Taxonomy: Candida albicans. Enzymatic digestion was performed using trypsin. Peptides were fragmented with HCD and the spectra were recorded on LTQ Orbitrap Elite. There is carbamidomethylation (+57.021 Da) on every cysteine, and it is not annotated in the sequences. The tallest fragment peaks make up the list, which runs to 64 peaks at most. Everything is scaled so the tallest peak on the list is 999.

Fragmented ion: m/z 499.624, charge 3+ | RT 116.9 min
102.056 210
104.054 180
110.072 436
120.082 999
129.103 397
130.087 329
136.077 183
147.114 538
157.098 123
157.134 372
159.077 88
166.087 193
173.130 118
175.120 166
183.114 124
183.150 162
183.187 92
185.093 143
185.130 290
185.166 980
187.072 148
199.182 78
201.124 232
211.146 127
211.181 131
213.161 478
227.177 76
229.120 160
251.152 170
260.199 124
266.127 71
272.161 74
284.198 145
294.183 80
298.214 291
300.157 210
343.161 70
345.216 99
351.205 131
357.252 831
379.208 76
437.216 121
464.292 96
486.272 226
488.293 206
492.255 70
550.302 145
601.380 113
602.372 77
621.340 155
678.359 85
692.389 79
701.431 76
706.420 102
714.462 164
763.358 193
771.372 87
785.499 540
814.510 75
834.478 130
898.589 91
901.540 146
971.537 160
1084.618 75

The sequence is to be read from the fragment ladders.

Neutral precursor mass: 1495.850 Da, from m/z 499.624 at charge 3+.

The y series goes from the C-terminus, and its starting value is water plus a proton (19.018):
y1 147.114: +128.096 = K
y2 294.183: +147.069 = F
y3 351.205: +57.022 = G
y4 464.292: +113.087 = L/I
y6 706.420: +242.128 = maybe E + L/I, or K + N; order not shown
y7 834.478: +128.058 = Q
y8 971.537: +137.059 = H
y9 1084.618: +113.081 = L/I
MH+ exceeds the last y ion by 412.24, corresponding to a gap, not read here

From the N-terminus, the b series, with one proton (1.007) as its origin:
b2 229.120: +228.113 = maybe D + L/I, or E + V, or M + P; order not shown
b3 300.157: +71.037 = A

Between the cleavages of b 300.157 and y 1084.618, by the precursor mass: 113.09 = L/I

These steps get as far as <228.113>ALLHQ<242.128>LGFK, leaving the gaps open. L stands for leucine or isoleucine, which have the same mass.

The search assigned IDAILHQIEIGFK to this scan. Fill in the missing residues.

228.113: ID, 228.111 by calculation
242.128: IE, 242.127 by calculation
The whole peptide comes to 1495.840 Da, against 1495.850 measured.

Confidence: almost certain, 99%
Fragment matches: y1+ (147.114); y2+ (294.183); y3+ (351.205); y4+ (464.292); y6+ (706.420); y7+ (834.478); y8+ (971.537); y8++ (486.272); y9+ (1084.618); y12++ (692.389); b2+ (229.120); b3+ (300.157); y1-H2O+ (129.103); y1-NH3+ (130.087); a2+ (201.124); a3+ (272.161); int AIL (298.214); int LHQ (379.208); immonium E (102.056); immonium H (110.072); immonium F (120.082)